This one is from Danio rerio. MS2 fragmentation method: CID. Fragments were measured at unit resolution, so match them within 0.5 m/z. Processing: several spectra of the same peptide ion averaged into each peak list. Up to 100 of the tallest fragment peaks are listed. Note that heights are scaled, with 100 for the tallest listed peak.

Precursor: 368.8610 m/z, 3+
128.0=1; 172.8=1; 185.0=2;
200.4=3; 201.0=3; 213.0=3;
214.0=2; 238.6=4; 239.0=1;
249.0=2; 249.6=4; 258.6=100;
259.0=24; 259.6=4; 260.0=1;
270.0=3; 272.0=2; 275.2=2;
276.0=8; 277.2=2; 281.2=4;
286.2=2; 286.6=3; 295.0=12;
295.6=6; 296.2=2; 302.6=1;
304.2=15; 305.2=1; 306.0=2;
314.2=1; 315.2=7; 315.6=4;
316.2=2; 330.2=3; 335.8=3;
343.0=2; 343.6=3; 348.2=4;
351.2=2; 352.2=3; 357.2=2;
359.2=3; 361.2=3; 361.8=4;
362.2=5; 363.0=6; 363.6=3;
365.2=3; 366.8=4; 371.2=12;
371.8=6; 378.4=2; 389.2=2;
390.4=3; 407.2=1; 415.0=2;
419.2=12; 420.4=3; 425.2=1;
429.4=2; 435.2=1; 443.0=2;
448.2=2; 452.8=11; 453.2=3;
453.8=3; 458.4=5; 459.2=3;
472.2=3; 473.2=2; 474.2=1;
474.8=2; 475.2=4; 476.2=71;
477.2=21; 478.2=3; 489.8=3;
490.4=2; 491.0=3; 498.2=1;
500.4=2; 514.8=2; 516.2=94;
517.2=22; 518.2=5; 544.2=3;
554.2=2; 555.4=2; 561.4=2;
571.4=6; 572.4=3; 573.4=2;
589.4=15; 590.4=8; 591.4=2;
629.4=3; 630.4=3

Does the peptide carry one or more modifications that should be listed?
None to report.

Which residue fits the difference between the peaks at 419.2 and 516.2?
The gap is 97.0, which matches proline (P), residue mass 97.1.

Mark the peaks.
304.2 [y2]; 419.2 [y3]; 516.2 [y4]; 258.6 [y4^2]; 629.4 [y5]; 452.8 [y7^2]; 348.2 [b3]; 476.2 [b4]; 589.4 [b5]; 295.0 [b5^2]; 420.4 [y3+i]; 477.2 [b4+i]; 517.2 [y4+i]

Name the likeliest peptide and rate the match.
1) VTFQLPDER, very strong, 99%

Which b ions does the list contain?
b3, b4 and b5.

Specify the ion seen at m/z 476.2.
m/z 476.2 = b4; the first 4 residues (VTFQ), charge 1+.